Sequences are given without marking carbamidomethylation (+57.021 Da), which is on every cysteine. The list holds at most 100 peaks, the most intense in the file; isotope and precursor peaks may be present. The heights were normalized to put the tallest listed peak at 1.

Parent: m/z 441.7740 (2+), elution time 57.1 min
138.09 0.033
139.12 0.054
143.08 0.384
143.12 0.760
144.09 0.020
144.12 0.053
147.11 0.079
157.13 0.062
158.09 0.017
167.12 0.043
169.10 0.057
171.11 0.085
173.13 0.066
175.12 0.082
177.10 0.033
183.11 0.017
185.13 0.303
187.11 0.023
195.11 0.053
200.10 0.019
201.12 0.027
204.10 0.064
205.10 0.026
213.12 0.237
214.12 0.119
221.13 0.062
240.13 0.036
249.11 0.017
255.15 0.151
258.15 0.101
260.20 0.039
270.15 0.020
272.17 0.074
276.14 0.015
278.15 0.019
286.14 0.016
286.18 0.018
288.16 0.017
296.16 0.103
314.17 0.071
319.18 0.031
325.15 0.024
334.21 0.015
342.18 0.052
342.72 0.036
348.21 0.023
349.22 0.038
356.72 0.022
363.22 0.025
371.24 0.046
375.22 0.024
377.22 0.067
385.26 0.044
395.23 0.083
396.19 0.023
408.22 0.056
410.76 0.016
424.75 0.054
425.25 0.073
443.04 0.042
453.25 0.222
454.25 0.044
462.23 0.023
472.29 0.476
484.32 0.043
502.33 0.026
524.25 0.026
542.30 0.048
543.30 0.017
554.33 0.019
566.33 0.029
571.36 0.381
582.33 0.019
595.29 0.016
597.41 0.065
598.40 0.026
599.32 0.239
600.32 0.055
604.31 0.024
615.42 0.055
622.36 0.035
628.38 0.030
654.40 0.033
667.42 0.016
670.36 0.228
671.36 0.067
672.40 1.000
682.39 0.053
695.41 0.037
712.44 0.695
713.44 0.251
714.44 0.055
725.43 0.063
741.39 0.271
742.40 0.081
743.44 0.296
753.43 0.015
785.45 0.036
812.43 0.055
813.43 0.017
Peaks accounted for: no assignments
Peptide: unknown

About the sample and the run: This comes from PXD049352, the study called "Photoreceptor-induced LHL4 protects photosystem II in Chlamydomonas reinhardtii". Species of origin: Chlamydomonas reinhardtii. Mildly lysed cells crosslinked with DMTMM, thylakoids purified and separated by BN-PAGE; LHL4 bands excised, re-crosslinked, in-gel digested; 180 min LC gradient, Orbitrap Exploris 480, stepped HCD, charge 3-8. Cleavage enzyme: trypsin. Mass spectrometer: Orbitrap Exploris 480.